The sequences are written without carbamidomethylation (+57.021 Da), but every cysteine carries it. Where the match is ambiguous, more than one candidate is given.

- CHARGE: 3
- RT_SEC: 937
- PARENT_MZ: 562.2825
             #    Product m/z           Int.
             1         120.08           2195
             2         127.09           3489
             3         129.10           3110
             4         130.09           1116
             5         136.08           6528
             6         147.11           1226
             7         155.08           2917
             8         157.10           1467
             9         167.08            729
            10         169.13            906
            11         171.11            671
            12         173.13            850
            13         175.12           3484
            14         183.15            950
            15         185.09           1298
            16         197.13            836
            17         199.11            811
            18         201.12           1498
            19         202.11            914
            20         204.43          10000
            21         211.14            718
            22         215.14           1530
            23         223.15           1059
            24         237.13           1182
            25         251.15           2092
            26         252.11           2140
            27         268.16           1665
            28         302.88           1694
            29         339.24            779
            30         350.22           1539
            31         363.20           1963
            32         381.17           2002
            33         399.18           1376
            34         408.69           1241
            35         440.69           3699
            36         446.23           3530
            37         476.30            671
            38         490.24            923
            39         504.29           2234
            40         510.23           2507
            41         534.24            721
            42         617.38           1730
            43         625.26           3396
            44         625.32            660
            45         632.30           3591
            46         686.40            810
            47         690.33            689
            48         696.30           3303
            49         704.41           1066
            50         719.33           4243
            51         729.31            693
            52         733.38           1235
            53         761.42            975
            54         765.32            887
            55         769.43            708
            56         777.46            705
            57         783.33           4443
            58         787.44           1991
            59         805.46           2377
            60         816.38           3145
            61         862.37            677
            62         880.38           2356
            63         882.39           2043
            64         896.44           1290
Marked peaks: 175.12 (y1), 363.20 (y3), 510.23 (y4), 625.26 (y5), 696.30 (y6), 783.33 (y7), 880.38 (y8), 440.69 (y8++), 155.08 (b2), 268.16 (b3), 504.29 (b5), 617.38 (b6), 704.41 (b7), 805.46 (b8), 446.23 (y4-CH4SO), 632.30 (y6-CH4SO), 719.33 (y7-CH4SO), 765.32 (y7-H2O), 816.38 (y8-CH4SO), 862.37 (y8-H2O), 408.69 (y8-CH4SO++), 686.40 (b7-H2O), 787.44 (b8-H2O), 127.09 (a2), 476.30 (a5), 777.46 (a8), 350.22 (LVH internal)
Interpretation: GPLVHLSTPSADM[Oxidation]STR (0.99)
Mods: oxidation on M13 | Elemental formula: C70H117N21O25S | Precursor error: +0.4 ppm | Backbone bonds with an ion: 12 of 15 | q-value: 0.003 | Protein match: Methylcrotonoyl-CoA carboxylase subunit alpha, mitochondrial (Mccc1, Q99MR8) | Location: 396-411 | Protein's organism: Mus musculus | Precursor neutral mass: 1683.826 Da | Order not shown by the fragments: G1-P2, V4-H5, S14-T15

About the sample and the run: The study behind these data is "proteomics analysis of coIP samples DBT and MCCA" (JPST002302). The sample is from Mus musculus. Sample details: genotype: wild type; treatment: anti-MCCA antibody pull-down. Enzyme: trypsin. Instrument: Q Exactive, HCD.